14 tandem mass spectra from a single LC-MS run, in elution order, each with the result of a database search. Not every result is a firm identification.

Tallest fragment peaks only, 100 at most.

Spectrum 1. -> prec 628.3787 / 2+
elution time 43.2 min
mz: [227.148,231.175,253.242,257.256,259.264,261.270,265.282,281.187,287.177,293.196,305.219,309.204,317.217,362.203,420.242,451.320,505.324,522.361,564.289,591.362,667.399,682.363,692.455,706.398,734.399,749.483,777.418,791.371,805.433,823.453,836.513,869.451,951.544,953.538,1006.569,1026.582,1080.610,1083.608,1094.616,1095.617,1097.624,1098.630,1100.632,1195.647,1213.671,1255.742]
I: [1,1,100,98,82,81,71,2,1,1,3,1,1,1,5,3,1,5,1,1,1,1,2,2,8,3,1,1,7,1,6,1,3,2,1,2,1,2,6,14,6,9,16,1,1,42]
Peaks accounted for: y1 451.320 | y2 522.361 | y4 692.455 | y5 749.483 | y6 836.513 | b1 420.242 | b3 564.289 | b5 734.399 | b6 805.433 | y2-NH3 505.324 | precursor 1255.742
Candidates, best first:
- [TMTpro]-DSGAVAK[TMTpro] (toss-up)

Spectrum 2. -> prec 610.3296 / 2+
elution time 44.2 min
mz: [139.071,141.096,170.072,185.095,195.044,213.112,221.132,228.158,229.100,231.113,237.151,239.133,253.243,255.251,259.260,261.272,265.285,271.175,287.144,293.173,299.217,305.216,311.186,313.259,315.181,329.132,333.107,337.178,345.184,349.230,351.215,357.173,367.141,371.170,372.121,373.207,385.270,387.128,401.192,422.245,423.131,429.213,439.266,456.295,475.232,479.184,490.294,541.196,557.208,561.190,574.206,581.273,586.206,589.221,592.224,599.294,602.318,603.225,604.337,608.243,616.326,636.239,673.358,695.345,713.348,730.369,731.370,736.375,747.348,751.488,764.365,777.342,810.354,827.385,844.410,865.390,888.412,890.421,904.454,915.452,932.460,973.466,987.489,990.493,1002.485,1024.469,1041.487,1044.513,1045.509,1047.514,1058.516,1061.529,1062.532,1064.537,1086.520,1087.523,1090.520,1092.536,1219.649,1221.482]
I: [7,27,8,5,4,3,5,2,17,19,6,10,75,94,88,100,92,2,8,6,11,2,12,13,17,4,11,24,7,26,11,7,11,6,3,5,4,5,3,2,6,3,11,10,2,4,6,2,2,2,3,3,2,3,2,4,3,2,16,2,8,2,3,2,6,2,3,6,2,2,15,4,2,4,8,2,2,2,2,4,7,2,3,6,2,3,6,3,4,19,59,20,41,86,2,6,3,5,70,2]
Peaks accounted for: y4 456.295 | y5 616.326 | y6 730.369 | y7 844.410 | b2 490.294 | b3 604.337 | b4 764.365 | b6 932.460 | y2-NH3 271.175 | y4-NH3 439.266 | y5-NH3 599.294 | y6-NH3 713.348 | y6-NH3^2 357.173 | y7-NH3 827.385 | b4-NH3 747.348 | a4 736.375 | precursor 1219.649 | cleaved tag 305.216
Candidates, best first:
- [TMTpro]-ANNC[Carbamidomethyl]PALR (likely)

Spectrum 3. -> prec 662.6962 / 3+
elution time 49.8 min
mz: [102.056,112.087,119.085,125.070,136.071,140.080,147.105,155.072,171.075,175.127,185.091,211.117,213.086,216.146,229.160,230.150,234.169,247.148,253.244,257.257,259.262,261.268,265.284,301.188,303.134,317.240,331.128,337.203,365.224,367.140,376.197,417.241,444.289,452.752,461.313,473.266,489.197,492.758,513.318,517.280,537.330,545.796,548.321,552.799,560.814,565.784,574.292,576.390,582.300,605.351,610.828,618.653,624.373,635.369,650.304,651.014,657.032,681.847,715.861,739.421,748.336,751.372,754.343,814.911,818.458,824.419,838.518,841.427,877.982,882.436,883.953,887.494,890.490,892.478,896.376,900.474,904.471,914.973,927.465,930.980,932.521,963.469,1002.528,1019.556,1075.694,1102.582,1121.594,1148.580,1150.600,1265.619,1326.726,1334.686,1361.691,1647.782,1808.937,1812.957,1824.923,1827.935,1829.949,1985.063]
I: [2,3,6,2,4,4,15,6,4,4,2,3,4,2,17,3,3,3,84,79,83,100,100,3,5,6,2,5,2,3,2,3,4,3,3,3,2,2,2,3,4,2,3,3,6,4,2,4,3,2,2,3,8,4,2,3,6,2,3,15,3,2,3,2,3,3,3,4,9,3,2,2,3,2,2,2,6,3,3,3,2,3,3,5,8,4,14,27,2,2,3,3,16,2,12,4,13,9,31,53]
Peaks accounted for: y4 739.421 | b1 461.313 | b3^2 337.203 | b6 932.521 | b7 1019.556 | b8 1148.580 | b10 1361.691 | b7-NH3 1002.528 | b8-H2O^2 565.784 | b11-H2O^2 715.861 | Imm-E 102.056 | Imm-R-NH3 112.087
Candidates, best first:
- [TMTpro]-RPDTSASEVNSSK[TMTpro] (toss-up)

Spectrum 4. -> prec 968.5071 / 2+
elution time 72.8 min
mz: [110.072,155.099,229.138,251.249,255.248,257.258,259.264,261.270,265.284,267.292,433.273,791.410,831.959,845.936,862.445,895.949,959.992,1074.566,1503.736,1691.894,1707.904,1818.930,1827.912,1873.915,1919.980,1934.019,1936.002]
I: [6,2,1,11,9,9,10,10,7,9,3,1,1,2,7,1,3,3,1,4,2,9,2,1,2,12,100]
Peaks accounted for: y9 1074.566 | y13 1503.736 | b1 433.273 | b4 791.410 | b5 862.445 | b12^2 845.936 | b13 1818.930 | precursor-NH3^2 959.992 | precursor 1936.002 | Imm-H 110.072
Candidates, best first:
- [TMTpro]-QPC[Carbamidomethyl]TAPPQLQQHQV (very likely)
Modified residues: a TMTpro tag on the N-terminus and carbamidomethylation on C3
Intensity explained: 59%

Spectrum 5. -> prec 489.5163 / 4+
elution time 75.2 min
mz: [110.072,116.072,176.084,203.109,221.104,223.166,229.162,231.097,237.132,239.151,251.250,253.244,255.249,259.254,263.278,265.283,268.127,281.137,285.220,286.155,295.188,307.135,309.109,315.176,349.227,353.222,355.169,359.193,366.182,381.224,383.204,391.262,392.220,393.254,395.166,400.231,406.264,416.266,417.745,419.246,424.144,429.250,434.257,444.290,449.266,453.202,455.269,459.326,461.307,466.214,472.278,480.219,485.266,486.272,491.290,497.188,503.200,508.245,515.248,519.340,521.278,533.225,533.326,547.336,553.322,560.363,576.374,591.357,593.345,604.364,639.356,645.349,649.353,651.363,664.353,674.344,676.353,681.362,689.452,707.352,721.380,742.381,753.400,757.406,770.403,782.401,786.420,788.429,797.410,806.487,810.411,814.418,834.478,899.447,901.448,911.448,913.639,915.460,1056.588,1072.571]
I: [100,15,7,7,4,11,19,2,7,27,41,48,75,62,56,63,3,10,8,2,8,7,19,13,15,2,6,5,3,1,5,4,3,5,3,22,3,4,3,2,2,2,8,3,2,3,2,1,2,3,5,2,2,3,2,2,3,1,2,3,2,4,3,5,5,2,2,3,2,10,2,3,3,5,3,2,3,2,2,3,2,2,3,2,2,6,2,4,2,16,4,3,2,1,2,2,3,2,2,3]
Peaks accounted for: y3 400.231 | y4 515.248 | y6 742.381 | y11^2 674.344 | b1 461.307 | b3^2 353.222 | b4 834.478 | b4^2 417.745 | b5^2 486.272 | b8^2 664.353 | y2-NH3 286.155 | y3-NH3 383.204 | b2-NH3 591.357 | a4 806.487 | precursor-NH3^4 485.266 | Imm-H 110.072
Candidates, best first:
- [TMTpro]-RFPEHELNIDPQR (likely)

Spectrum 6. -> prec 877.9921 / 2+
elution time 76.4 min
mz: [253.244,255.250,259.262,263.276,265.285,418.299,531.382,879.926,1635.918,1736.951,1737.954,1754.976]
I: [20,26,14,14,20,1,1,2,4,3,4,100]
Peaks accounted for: b1 418.299 | b2 531.382 | b9 1635.918 | precursor 1754.976
Candidates, best first:
- [TMTpro]-IIENGENEK[TMTpro]T (likely)

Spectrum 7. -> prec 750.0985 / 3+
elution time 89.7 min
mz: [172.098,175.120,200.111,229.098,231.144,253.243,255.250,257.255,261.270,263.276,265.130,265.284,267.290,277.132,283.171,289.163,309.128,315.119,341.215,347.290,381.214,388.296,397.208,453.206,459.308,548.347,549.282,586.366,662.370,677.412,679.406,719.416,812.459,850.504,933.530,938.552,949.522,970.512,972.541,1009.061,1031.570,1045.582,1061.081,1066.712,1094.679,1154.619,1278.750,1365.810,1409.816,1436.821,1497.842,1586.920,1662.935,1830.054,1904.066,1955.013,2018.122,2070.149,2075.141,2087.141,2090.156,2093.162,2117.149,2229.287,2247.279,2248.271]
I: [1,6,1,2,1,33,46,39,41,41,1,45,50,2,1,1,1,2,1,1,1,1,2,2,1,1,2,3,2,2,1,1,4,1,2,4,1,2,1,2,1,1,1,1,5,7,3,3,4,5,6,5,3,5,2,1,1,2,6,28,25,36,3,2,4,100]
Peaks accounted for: y1 175.120 | y5 586.366 | y7 812.459 | y11 1154.619 | y12 1586.920 | y13^2 850.504 | b2 549.282 | b3 662.370 | b4 1094.679 | b6 1278.750 | b7 1365.810 | b8 1436.821 | b10 1662.935 | b12 1904.066 | precursor 2248.271
Candidates, best first:
- [TMTpro]-DEIK[TMTpro]PSSAPELQAVR (very likely)
Modified residues: a TMTpro tag on the N-terminus and a TMTpro tag on K4
Intensity explained: 24%

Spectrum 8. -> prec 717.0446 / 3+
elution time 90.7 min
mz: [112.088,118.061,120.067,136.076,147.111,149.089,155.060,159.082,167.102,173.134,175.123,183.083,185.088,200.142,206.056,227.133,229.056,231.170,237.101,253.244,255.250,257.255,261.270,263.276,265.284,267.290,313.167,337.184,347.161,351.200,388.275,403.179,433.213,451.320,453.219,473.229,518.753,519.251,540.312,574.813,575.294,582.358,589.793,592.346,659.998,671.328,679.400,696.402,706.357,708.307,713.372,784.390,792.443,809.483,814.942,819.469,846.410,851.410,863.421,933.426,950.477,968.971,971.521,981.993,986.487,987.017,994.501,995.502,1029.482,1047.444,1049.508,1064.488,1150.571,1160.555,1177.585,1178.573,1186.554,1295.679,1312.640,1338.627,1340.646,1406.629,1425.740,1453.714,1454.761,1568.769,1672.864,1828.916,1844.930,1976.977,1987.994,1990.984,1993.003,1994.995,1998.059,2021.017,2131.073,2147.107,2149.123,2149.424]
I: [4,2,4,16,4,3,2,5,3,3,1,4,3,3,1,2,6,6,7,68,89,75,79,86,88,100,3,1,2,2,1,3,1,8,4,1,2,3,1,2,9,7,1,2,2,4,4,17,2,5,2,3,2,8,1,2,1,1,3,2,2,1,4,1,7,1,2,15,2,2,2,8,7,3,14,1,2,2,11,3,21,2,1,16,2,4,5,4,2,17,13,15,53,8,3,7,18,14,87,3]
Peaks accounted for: y1 451.320 | y2 582.358 | y3 696.402 | y4 809.483 | y11 1672.864 | b5 863.421 | b7 1064.488 | b8 1177.585 | b9 1340.646 | b10 1453.714 | b11^2 784.390 | b6-NH3 933.426 | b8-NH3 1160.555 | a9 1312.640 | precursor 2149.123 | Imm-R-NH3 112.088 | Imm-Y 136.076
Candidates, best first:
- [TMTpro]-GDRDDSNLYINMK[TMTpro] (very likely)
Modified residues: a TMTpro tag on the N-terminus and a TMTpro tag on K13
Intensity explained: 20%

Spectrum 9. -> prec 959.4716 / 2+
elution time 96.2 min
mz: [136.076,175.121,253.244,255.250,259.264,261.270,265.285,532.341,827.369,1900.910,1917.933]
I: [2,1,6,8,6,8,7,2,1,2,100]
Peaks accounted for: y1 175.121 | y6 827.369 | b2 532.341 | precursor 1917.933 | Imm-Y 136.076
Candidates, best first:
- [TMTpro]-NLPSYPDTEC[Carbamidomethyl]VYR (very likely)
Modified residues: a TMTpro tag on the N-terminus and carbamidomethylation on C10
Intensity explained: 74%

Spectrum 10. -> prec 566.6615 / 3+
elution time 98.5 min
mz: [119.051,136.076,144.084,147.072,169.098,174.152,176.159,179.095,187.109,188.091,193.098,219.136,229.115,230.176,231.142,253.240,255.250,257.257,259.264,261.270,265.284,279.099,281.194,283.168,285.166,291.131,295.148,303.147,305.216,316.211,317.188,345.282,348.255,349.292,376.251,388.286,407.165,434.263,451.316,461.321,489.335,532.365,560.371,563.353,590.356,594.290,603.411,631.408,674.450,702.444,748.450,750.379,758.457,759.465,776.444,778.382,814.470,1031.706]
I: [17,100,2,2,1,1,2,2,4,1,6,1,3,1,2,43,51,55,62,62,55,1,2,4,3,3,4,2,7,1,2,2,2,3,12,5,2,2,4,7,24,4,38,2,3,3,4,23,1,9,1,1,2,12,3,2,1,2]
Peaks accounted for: y1 451.316 | y4 776.444 | b1 376.251 | b2 489.335 | b3 560.371 | b4 631.408 | b5 702.444 | b6 759.465 | a1 348.255 | a4 603.411 | a5 674.450 | Imm-Y 136.076 | cleaved tag 305.216
Candidates, best first:
- [TMTpro]-ALAAAGYD[Dehydrated]VEK[TMTpro] (toss-up)
- [TMTpro]-ALAAAGYDVE[Dehydrated]K[TMTpro] (toss-up)

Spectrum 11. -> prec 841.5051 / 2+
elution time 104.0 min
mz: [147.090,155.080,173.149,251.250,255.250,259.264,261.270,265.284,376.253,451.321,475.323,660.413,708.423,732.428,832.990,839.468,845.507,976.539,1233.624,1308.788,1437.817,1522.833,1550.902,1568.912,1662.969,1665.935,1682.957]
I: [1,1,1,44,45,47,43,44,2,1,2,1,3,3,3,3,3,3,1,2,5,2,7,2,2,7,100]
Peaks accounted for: b3 660.413 | b6 1308.788 | b7 1437.817 | b8 1550.902 | precursor-NH3^2 832.990
Candidates, best first:
- [TMTpro]-QNLSK[TMTpro]EELI (toss-up)

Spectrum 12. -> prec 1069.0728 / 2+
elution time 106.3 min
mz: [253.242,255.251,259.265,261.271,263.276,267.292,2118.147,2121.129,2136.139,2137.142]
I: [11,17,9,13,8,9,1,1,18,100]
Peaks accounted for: precursor 2137.142
Candidates, best first:
- [TMTpro]-GPELNVEC[Carbamidomethyl]PEGSLK[TMTpro] (toss-up)

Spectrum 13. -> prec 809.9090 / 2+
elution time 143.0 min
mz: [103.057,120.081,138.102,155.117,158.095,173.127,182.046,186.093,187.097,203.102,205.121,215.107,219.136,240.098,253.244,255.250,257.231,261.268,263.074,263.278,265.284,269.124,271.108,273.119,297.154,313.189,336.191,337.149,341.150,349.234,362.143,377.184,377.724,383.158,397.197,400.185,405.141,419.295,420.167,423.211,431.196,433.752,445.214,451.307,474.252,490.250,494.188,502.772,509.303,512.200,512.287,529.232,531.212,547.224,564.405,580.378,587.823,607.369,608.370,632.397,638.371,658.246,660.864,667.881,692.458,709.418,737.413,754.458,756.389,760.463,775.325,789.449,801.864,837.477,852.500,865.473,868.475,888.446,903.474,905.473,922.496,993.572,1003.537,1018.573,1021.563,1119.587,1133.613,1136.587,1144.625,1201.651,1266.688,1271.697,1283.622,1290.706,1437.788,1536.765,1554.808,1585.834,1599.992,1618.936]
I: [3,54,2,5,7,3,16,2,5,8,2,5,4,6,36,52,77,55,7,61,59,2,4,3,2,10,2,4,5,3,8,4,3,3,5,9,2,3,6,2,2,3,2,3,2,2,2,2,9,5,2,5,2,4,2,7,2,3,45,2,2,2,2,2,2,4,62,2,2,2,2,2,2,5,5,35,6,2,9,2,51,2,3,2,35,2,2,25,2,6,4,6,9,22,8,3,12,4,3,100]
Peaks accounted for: y3 336.191 | b2 509.303 | b3 608.370 | b4 737.413 | b5 865.473 | b6 922.496 | b7 1021.563 | b8 1136.587 | b9 1283.622 | b6-NH3 905.473 | a3 580.378 | a4 709.418 | a5 837.477 | a7 993.572 | internal QGVD 400.185 | Imm-F 120.081
Candidates, best first:
- [TMTpro]-FGVEQGVDM[Oxidation]VFA (near certain)
Modified residues: a TMTpro tag on the N-terminus and oxidation on M9
Intensity explained: 32%

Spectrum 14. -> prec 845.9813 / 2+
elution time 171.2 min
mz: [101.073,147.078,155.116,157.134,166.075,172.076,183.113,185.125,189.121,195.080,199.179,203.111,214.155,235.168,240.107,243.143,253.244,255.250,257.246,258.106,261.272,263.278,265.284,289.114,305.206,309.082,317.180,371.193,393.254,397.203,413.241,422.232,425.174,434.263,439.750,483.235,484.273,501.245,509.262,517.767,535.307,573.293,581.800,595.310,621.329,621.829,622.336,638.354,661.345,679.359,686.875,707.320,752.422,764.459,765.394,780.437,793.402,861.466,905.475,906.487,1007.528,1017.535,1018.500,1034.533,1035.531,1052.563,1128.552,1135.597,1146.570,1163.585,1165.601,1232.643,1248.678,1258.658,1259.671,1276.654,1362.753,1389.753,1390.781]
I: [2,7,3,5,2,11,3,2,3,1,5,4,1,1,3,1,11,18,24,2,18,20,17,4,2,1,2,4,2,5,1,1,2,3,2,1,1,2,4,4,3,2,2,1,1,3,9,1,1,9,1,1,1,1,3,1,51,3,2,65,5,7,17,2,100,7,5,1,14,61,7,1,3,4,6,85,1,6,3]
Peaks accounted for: y2 189.121 | b1 434.263 | b2 535.307 | b3 622.336 | b4 679.359 | b5 793.402 | b6 906.487 | b7 1035.531 | b8 1163.585 | b9 1276.654 | b10 1389.753 | b4-H2O 661.345 | b7-NH3 1018.500 | b8-NH3 1146.570 | b9-H2O 1258.658 | a7 1007.528 | a8 1135.597 | a9 1248.678 | internal LEQ 371.193 | b9-H2O+i 1259.671
Candidates, best first:
- [TMTpro]-ETSGNLEQLLLAV (near certain)
Modified residues: a TMTpro tag on the N-terminus
Intensity explained: 64%

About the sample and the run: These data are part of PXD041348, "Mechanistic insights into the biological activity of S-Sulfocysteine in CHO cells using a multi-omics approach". The sample derives from Cricetulus griseus. Conditions of this sample: run type: fraction series; strain: CHO-K1 GS; material: cells; extract: tryptic peptides, high pH reversed-phase fraction; fraction: fraction 2. The protein sample was treated with trypsin for digestion. Spectra were acquired on timsTOF Pro.